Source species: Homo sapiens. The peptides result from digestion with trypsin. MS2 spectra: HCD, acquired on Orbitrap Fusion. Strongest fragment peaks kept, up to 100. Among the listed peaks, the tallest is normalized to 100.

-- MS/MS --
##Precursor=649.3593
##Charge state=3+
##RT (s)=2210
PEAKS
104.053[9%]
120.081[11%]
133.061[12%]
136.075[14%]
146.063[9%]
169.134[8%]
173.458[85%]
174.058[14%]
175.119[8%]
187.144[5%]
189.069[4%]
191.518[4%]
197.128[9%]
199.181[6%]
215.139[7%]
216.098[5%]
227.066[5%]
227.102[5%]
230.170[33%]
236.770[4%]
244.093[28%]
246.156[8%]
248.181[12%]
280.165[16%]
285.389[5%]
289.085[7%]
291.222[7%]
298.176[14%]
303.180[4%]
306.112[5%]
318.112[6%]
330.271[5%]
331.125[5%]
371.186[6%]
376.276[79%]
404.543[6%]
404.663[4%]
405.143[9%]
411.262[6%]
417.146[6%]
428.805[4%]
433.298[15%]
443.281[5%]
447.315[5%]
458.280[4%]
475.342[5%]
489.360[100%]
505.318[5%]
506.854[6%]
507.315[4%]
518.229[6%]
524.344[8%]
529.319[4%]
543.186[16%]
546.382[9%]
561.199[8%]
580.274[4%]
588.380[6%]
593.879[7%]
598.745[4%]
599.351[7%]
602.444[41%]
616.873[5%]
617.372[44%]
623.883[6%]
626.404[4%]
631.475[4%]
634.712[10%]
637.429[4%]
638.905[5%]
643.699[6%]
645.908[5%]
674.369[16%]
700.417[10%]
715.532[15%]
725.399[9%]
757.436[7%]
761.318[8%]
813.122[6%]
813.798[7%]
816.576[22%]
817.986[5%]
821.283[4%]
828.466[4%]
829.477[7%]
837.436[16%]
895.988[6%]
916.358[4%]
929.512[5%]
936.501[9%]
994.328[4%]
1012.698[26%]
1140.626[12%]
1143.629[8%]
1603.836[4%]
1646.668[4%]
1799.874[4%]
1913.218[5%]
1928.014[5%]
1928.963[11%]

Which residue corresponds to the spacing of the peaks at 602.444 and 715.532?
A residue mass of 113.084, that of leucine or isoleucine (L/I), matches the observed gap of 113.088.

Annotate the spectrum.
{"104.053": "M immonium", "146.063": "a(1)", "174.058": "b(1)", "230.170": "cleaved tag", "280.165": "internal-PVT-18", "289.085": "b(2)", "298.176": "internal-PVT", "318.112": "internal-GME", "331.125": "internal-DQS", "376.276": "y(1)", "405.143": "internal-SGME", "411.262": "internal-IPVT", "417.146": "b(3)", "489.360": "y(2)", "506.854": "y(7)^2", "524.344": "internal-PVTLI", "543.186": "b(5)-18", "561.199": "b(5)", "602.444": "y(3)", "637.429": "internal-PVTLII", "715.532": "y(4)", "816.576": "y(5)", "821.283": "b(7)", "916.358": "b(8)-18", "1012.698": "y(7)"}

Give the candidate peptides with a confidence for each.
1) [Acetyl]-MDQSGMEIPVTLIIK[TMT6plex] 99%